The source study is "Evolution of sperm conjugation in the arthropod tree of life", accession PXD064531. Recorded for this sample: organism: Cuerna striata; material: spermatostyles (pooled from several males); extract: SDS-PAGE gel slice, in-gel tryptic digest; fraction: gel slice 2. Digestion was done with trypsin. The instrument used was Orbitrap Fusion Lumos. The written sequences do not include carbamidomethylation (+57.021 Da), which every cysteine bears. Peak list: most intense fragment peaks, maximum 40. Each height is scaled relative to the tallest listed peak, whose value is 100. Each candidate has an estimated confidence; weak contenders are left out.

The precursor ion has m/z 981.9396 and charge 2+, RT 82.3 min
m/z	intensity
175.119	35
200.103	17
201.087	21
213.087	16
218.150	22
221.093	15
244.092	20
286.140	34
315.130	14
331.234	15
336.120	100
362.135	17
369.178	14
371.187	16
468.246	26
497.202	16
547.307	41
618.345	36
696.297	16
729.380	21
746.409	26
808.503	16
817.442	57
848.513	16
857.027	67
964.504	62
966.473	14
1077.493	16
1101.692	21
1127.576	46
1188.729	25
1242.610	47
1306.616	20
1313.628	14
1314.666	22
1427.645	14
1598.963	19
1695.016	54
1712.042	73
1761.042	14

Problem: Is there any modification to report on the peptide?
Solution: Yes; deamidation on N8.

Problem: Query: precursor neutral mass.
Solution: The value is 1961.865 Da, the product of (m/z − 1.00728) and 2.

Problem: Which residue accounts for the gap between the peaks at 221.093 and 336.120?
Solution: Gap of 115.027 observed, consistent with residue mass 115.027 for aspartate (D).

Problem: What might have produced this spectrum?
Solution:
1) YGDAENAN[+0.9840]YFAQASELAK	firm, 99%

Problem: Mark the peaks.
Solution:
218.150 → y2
331.234 → y3
547.307 → y5
618.345 → y6
746.409 → y7
817.442 → y8
964.504 → y9
1127.576 → y10
1242.610 → y11
1313.628 → y12
221.093 → b2
336.120 → b3
729.380 → y7-NH3
200.103 → int(AQ)
201.087 → int(AE)
244.092 → int(EN)
315.130 → int(AEN)
497.202 → int(AN[+0.9840]YF)